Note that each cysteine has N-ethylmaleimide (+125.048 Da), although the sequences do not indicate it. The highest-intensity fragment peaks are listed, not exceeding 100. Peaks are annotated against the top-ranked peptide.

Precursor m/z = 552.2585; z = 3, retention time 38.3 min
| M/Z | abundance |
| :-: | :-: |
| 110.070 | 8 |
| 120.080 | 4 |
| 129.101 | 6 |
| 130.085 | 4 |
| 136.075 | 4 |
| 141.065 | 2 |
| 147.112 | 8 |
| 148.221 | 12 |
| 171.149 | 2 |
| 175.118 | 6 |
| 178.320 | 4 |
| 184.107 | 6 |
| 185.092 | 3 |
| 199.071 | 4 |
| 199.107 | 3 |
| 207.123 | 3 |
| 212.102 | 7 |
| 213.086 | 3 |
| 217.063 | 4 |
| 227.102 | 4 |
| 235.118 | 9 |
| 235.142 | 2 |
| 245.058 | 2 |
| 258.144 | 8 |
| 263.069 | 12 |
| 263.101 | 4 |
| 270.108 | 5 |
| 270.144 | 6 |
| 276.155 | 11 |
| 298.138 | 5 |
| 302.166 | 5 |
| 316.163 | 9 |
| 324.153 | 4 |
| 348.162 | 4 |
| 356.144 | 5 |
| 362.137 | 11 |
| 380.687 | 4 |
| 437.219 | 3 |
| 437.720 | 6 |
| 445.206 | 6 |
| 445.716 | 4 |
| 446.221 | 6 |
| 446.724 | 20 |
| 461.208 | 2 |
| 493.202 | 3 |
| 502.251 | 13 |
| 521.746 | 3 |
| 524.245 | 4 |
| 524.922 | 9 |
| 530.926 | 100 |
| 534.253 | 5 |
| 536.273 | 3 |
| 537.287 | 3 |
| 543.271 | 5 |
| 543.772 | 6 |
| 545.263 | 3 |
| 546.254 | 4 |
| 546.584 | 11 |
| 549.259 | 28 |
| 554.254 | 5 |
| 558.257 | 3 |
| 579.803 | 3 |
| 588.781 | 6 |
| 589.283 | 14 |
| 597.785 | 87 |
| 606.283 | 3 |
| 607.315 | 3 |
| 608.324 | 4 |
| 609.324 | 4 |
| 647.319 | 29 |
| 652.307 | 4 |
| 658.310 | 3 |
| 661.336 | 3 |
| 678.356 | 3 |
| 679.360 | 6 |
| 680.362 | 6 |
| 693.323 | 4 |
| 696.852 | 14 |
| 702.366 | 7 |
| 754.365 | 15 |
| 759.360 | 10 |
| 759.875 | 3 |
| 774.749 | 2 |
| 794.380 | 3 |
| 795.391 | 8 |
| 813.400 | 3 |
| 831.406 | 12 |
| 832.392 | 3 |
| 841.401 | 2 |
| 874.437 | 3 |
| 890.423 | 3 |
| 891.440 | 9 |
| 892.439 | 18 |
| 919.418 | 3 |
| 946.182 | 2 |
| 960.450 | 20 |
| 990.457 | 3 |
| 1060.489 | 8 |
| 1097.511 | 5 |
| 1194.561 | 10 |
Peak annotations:
147.11	y1+
276.16	y2+
502.25	y4+
589.28	y5+
702.37	y6+
831.41	y7+
960.45	y8+
1097.51	y9+
549.26	y9++
1194.56	y10+
597.79	y10++
647.32	y11++
696.85	y12++
754.37	y13++
263.07	b2+
362.14	b3+
461.21	b4+
558.26	b5+
348.16	b6++
129.10	y1-H2O+
130.09	y1-NH3+
258.14	y2-H2O+
813.40	y7-H2O+
588.78	y10-H2O++
199.07	b2-CH4SO+
245.06	b2-H2O+
298.14	b3-CH4SO+
530.93	parent-CH4SO+++
546.25	parent-H2O+++
546.58	parent-NH3+++
185.09	internal SP
199.11	internal PE-CO
207.12	internal PH-CO
227.10	internal PE
235.12	internal PH
356.14	internal PEE
493.20	internal PHEE
606.28	internal PHEEL
693.32	internal PHEELS
110.07	imm(H)
Putative peptide: M(+15.99)DVVPHEELSPEEK
Confidence: very strong
Mods: oxidation on M1
Elemental formula: C70H111N17O27S
Theoretical neutral mass: 1653.7556 Da
Precursor error: -1.2 ppm
Explained intensity: 62%
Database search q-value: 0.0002
Observed mass: 1653.754 Da

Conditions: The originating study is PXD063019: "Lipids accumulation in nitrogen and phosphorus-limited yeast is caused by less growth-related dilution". The study's record names Yarrowia lipolytica and Rhodotorula toruloides. Recorded for this sample: strain: IFO0880; material: cells; method: label-free data-dependent acquisition, Orbitrap Fusion Lumos. Digestion was done with trypsin. Fragmentation was done with HCD.